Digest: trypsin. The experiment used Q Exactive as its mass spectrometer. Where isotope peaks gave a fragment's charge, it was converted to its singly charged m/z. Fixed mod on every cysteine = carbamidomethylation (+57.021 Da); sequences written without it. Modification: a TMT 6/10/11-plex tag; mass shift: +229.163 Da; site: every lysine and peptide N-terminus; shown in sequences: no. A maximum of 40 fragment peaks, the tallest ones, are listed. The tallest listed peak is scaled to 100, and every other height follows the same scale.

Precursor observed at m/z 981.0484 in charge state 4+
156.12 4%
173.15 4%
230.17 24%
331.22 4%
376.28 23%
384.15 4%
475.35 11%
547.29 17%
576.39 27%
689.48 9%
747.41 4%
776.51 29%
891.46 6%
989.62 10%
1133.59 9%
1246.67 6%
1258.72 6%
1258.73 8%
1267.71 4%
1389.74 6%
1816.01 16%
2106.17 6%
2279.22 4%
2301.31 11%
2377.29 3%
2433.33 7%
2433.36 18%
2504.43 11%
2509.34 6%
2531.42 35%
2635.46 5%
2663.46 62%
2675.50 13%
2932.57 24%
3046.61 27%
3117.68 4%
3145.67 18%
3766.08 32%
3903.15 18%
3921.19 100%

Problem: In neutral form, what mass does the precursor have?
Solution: Take the m/z, subtract 1.00728, multiply what remains by 4, and you get 3920.164 Da.

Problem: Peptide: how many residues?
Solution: Its length is 28 residues.

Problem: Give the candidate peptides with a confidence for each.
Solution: TTDVTGSIELPKDKEMVMPGDNVSITVK
Estimated confidence: 99%

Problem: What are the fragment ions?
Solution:
m/z 376.28: y1 +K
m/z 475.35: y2 +V
m/z 576.39: y3 +T
m/z 689.48: y4 +I
m/z 776.51: y5 +S
m/z 989.62: y7 +NV
m/z 1258.72: y10 +PGD
m/z 2106.17: y15
m/z 2675.50: y18 +PKD
m/z 331.22: b1 +T
m/z 547.29: b3 +TD
m/z 747.41: b5 +VT
m/z 891.46: b7 +GS
m/z 1133.59: b9 +IE
m/z 1246.67: b10 +L
m/z 1816.01: b13 +PKD
m/z 2433.36: b16 +KEM
m/z 2663.46: b18 +VM
m/z 2932.57: b21 +PGD
m/z 3046.61: b22 +N
m/z 3145.67: b23 +V
m/z 2635.46: a18
m/z 3117.68: a23
m/z 3921.19: precursor
m/z 384.15: int. PGDN
m/z 230.17: whole tag

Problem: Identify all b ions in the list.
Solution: b1, b3, b5, b7, b9, b10, b13, b16, b18, b21, b22 and b23.

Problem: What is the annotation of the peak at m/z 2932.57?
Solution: Identity of m/z 2932.57: b21 - the first 21 residues (TTDVTGSIELPKDKEMVMPGD), charge 1+.

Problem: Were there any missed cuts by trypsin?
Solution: Cleavage did not occur after K12 and K14; the total is 2.